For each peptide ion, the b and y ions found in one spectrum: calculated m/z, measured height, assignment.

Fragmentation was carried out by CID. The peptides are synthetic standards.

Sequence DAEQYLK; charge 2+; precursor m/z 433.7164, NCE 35
-----
720.3199 (33%) <b6>;
680.3614 (100%) <y5>;
607.2358 (9%) <b5>;
551.3188 (43%) <y4>;
444.1725 (3%) <b4>;
423.2602 (16%) <y3>;
376.2029 (9%) <y6++>;
340.6843 (7%) <y5++>;
316.1139 (12%) <b3>;
260.1969 (12%) <y2>;
187.0713 (38%) <b2>;
147.1128 (20%) <y1>
-----

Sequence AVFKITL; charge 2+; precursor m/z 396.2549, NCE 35
-----
660.4079 (7%) <b6>;
621.3970 (100%) <y5>;
559.3602 (2%) <b5>;
474.3286 (4%) <y4>;
360.7364 (1%) <y6++>;
318.1812 (3%) <b3>;
311.2021 (3%) <y5++>;
233.1496 (2%) <y2>;
171.1128 (27%) <b2>;
132.1019 (2%) <y1>
-----

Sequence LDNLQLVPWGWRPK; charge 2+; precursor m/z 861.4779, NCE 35
-----
1478.7903 (3%) <b12>;
1266.7106 (5%) <y10>;
1138.6520 (11%) <y9>;
1025.5680 (18%) <y8>;
926.4995 (100%) <y7>;
829.4468 (9%) <y6>;
804.9359 (1%) <y13++>;
796.4564 (6%) <b7>;
747.4224 (18%) <y12++>;
739.8988 (10%) <b12++>;
697.3879 (3%) <b6>;
690.4009 (1%) <y11++>;
643.3674 (5%) <y5>;
586.3460 (2%) <y4>;
584.3038 (3%) <b5>;
569.8297 (2%) <y9++>;
456.2453 (2%) <b4>;
400.2667 (2%) <y3>;
343.1612 (3%) <b3>
-----

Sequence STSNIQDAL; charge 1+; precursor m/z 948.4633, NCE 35
-----
817.3687 (100%) <b8>;
760.3835 (11%) <y7>;
746.3315 (48%) <b7>;
673.3515 (5%) <y6>;
631.3046 (19%) <b6>;
559.3086 (9%) <y5>;
503.2460 (30%) <b5>;
446.2245 (25%) <y4>;
390.1619 (2%) <b4>
-----

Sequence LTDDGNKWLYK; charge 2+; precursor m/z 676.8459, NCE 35
-----
1239.6005 (3%) <y10>;
1206.5790 (24%) <b10>;
1138.5527 (32%) <y9>;
1043.5156 (34%) <b9>;
1023.5258 (14%) <y8>;
930.4316 (15%) <b8>;
908.4988 (48%) <y7>;
851.4774 (5%) <y6>;
744.3522 (8%) <b7>;
737.4344 (11%) <y5>;
620.3038 (100%) <y10++>;
616.2573 (10%) <b6>;
609.3395 (33%) <y4>;
603.7931 (11%) <b10++>;
569.7800 (76%) <y9++>;
522.2615 (2%) <b9++>;
512.2665 (41%) <y8++>;
502.2144 (6%) <b5>;
454.7531 (19%) <y7++>;
445.1929 (14%) <b4>;
423.2602 (11%) <y3>;
372.6798 (3%) <b7++>;
330.1660 (5%) <b3>;
310.1761 (26%) <y2>;
215.1390 (6%) <b2>
-----

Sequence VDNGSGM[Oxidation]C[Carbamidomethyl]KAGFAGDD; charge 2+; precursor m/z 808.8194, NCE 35
-----
1368.5671 (2%) <b14>;
1311.5457 (12%) <b13>;
1288.4933 (9%) <y13>;
1240.5085 (37%) <b12>;
1231.4718 (12%) <y12>;
1144.4398 (28%) <y11>;
1093.4401 (17%) <b11>;
1087.4183 (9%) <y10>;
1036.4187 (23%) <b10>;
965.3815 (18%) <b9>;
940.3829 (24%) <y9>;
837.2866 (3%) <b8>;
780.3522 (17%) <y8>;
759.2852 (8%) <y15++>;
742.3007 (100%) <b15++>;
701.7717 (56%) <y14++>;
684.7872 (10%) <b14++>;
677.2559 (7%) <b7>;
656.2764 (20%) <b13++>;
652.2573 (17%) <y7>;
644.7502 (9%) <y13++>;
620.7579 (8%) <b12++>;
616.2396 (5%) <y12++>;
581.2202 (12%) <y6>;
544.2128 (2%) <y10++>;
530.2205 (1%) <b6>;
524.1987 (11%) <y5>;
518.7130 (2%) <b10++>;
473.1991 (3%) <b5>;
390.6798 (3%) <y8++>;
386.1670 (2%) <b4>;
377.1303 (18%) <y4>;
329.1456 (2%) <b3>;
306.0932 (6%) <y3>;
249.0717 (3%) <y2>
-----

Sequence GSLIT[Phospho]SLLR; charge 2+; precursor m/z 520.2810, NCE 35
-----
895.5012 (5%) <y7>;
865.4431 (31%) <b8>;
782.4172 (56%) <y6>;
752.3590 (21%) <b7>;
669.3331 (100%) <y5>;
639.2750 (2%) <b6>;
491.7703 (3%) <y8++>;
488.3191 (27%) <y4>;
448.2543 (94%) <y7++>;
401.2871 (25%) <y3>;
391.7122 (9%) <y6++>;
371.2289 (38%) <b4>;
288.2030 (88%) <y2>;
258.1448 (25%) <b3>;
175.1190 (38%) <y1>
-----

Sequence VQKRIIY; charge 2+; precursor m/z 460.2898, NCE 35
-----
820.5040 (5%) <y6>;
738.4985 (20%) <b6>;
692.4454 (78%) <y5>;
625.4144 (42%) <b5>;
564.3504 (24%) <y4>;
512.3303 (19%) <b4>;
410.7556 (32%) <y6++>;
408.2493 (12%) <y3>;
369.7529 (100%) <b6++>;
356.2292 (26%) <b3>;
346.7263 (17%) <y5++>;
313.2108 (9%) <b5++>;
295.1652 (10%) <y2>;
282.6788 (1%) <y4++>;
256.6688 (1%) <b4++>;
228.1343 (26%) <b2>;
182.0812 (10%) <y1>
-----

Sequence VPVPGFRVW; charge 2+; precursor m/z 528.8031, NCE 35
-----
957.5305 (2%) <y8>;
860.4777 (11%) <y7>;
852.5090 (2%) <b8>;
761.4093 (100%) <y6>;
753.4406 (2%) <b7>;
664.3566 (4%) <y5>;
479.2689 (18%) <y8++>;
460.2667 (2%) <y3>;
450.2711 (2%) <b5>;
430.7425 (22%) <y7++>;
426.7581 (4%) <b8++>;
381.2083 (28%) <y6++>;
296.1969 (21%) <b3>;
197.1284 (17%) <b2>
-----

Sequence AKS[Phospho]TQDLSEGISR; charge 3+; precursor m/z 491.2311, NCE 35
-----
911.3870 (6%) <b8>;
824.3550 (14%) <b7>;
761.4152 (2%) <y7>;
711.2709 (12%) <b6>;
700.8245 (1%) <y12++>;
649.2872 (21%) <b12++>;
648.3311 (61%) <y6>;
636.7770 (6%) <y11++>;
605.7712 (8%) <b11++>;
596.2440 (9%) <b5>;
561.2991 (45%) <y5>;
553.2778 (2%) <y10++>;
549.2292 (16%) <b10++>;
520.7184 (40%) <b9++>;
502.7540 (3%) <y9++>;
468.1854 (3%) <b4>;
456.1971 (26%) <b8++>;
438.7247 (5%) <y8++>;
432.2565 (100%) <y4>;
412.6811 (35%) <b7++>;
381.2112 (7%) <y7++>;
375.2350 (19%) <y3>;
367.1377 (1%) <b3>;
356.1391 (7%) <b6++>;
324.6692 (25%) <y6++>;
298.6256 (4%) <b5++>;
281.1532 (5%) <y5++>;
262.1510 (23%) <y2>;
200.1394 (4%) <b2>;
175.1190 (6%) <y1>
-----

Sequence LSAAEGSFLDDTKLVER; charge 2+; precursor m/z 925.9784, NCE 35
-----
1676.8378 (10%) <b16>;
1650.8334 (1%) <y15>;
1579.7963 (4%) <y14>;
1547.7952 (12%) <b15>;
1508.7592 (19%) <y13>;
1448.7268 (11%) <b14>;
1379.7166 (78%) <y12>;
1335.6427 (6%) <b13>;
1322.6951 (29%) <y11>;
1235.6631 (50%) <y10>;
1207.5477 (4%) <b12>;
1106.5000 (18%) <b11>;
1088.5946 (78%) <y9>;
991.4731 (13%) <b10>;
975.5106 (71%) <y8>;
876.4462 (13%) <b9>;
869.4363 (35%) <y16++>;
860.4836 (68%) <y7>;
838.9225 (2%) <b16++>;
825.9203 (54%) <y15++>;
790.4017 (42%) <y14++>;
763.3621 (9%) <b8>;
754.8832 (27%) <y13++>;
745.4567 (100%) <y6>;
724.8670 (1%) <b14++>;
690.3619 (39%) <y12++>;
661.8512 (6%) <y11++>;
644.4090 (13%) <y5>;
618.3351 (5%) <y10++>;
616.2937 (5%) <b7>;
544.8010 (4%) <y9++>;
529.2617 (3%) <b6>;
516.3140 (27%) <y4>;
488.2589 (3%) <y8++>;
472.2402 (6%) <b5>;
403.2299 (15%) <y3>;
343.1976 (3%) <b4>;
304.1616 (7%) <y2>
-----

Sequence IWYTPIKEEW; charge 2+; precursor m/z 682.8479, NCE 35
-----
1251.6045 (2%) <y9>;
1160.5986 (63%) <b9>;
1065.5251 (100%) <y8>;
1031.5560 (10%) <b8>;
902.5134 (54%) <b7>;
801.4141 (88%) <y6>;
774.4185 (6%) <b6>;
704.3614 (2%) <y5>;
661.3344 (5%) <b5>;
626.3058 (5%) <y9++>;
591.2773 (11%) <y4>;
580.8030 (11%) <b9++>;
564.2817 (30%) <b4>;
463.2340 (20%) <b3>;
451.7346 (2%) <y7++>;
401.2107 (2%) <y6++>;
334.1397 (2%) <y2>;
300.1707 (58%) <b2>;
205.0972 (9%) <y1>
-----

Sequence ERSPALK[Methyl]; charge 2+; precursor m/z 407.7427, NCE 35
-----
654.3569 (35%) <b6>;
541.2729 (12%) <b5>;
529.3344 (19%) <y5>;
470.2358 (3%) <b4>;
442.3024 (12%) <y4>;
373.1830 (6%) <b3>;
345.2496 (11%) <y3>;
343.2214 (100%) <y6++>;
327.6821 (14%) <b6++>;
286.1510 (9%) <b2>;
274.2125 (6%) <y2>;
271.1401 (3%) <b5++>;
265.1708 (1%) <y5++>;
221.6548 (1%) <y4++>;
161.1284 (24%) <y1>
-----

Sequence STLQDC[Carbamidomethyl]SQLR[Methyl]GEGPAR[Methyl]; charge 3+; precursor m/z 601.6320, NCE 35
-----
1033.4619 (1%) <b9>;
920.3778 (2%) <b8>;
807.8807 (49%) <b15++>;
792.3193 (2%) <b7>;
772.3621 (2%) <b14++>;
770.4268 (14%) <y7>;
751.3624 (94%) <y13++>;
723.8357 (4%) <b13++>;
705.2872 (3%) <b6>;
695.3250 (6%) <b12++>;
687.3331 (100%) <y12++>;
630.8037 (4%) <b11++>;
629.8197 (29%) <y11++>;
549.8044 (16%) <y10++>;
545.2566 (8%) <b5>;
543.2885 (5%) <y5>;
506.2883 (9%) <y9++>;
442.2591 (9%) <y8++>;
430.2296 (6%) <b4>;
414.2459 (10%) <y4>;
385.7170 (10%) <y7++>;
357.2245 (3%) <y3>;
302.1711 (3%) <b3>;
272.1479 (1%) <y5++>;
189.1346 (3%) <y1>
-----